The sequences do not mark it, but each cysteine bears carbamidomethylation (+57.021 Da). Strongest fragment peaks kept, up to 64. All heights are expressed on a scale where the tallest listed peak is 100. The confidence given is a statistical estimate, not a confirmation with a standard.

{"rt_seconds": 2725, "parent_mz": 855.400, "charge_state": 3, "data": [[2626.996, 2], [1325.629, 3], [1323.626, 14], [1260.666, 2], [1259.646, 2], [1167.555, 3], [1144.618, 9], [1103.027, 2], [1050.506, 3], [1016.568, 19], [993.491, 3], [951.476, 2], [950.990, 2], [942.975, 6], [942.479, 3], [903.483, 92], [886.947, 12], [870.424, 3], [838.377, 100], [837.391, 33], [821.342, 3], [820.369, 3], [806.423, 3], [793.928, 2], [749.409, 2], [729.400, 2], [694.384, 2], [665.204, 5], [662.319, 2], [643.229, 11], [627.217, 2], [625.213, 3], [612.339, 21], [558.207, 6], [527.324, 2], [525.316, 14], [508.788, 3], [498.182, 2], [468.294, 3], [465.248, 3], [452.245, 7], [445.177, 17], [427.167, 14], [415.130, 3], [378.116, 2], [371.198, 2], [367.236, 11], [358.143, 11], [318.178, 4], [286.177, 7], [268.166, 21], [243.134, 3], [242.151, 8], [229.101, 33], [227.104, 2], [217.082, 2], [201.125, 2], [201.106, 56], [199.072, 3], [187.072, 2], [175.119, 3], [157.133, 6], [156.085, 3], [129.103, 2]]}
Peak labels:
ion	m/z
y1	175.119
y4	468.294
y5	525.316
y7	749.409
y8	806.423
y9	903.483
y9(2+)	452.245
y10	1016.568
y10(2+)	508.788
y11	1144.618
y14(2+)	729.400
y15(2+)	793.928
y17(2+)	886.947
y18(2+)	950.990
y18-NH3(2+)	942.479
a1	129.103
internal LPG	268.166
y18-NH3(2+) iso1	942.975
Best candidate: (+43.01)-LESMCQGEEAELQLPGHSGPPVR
Confidence in the match: near certain, 99%
Other possibilities: none in contention
PTMs: carbamylation on the N-terminus | Molecular formula: C106H170N32O38S2 | Monoisotopic mass: 2563.1795 Da | Share of listed intensity explained: 32% | Bonds covered: 12 of 22 | From protein: FK506-binding protein-like (FKBPL, Q9UIM3)

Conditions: The sample was sourced from Homo sapiens. The fragments were produced by HCD.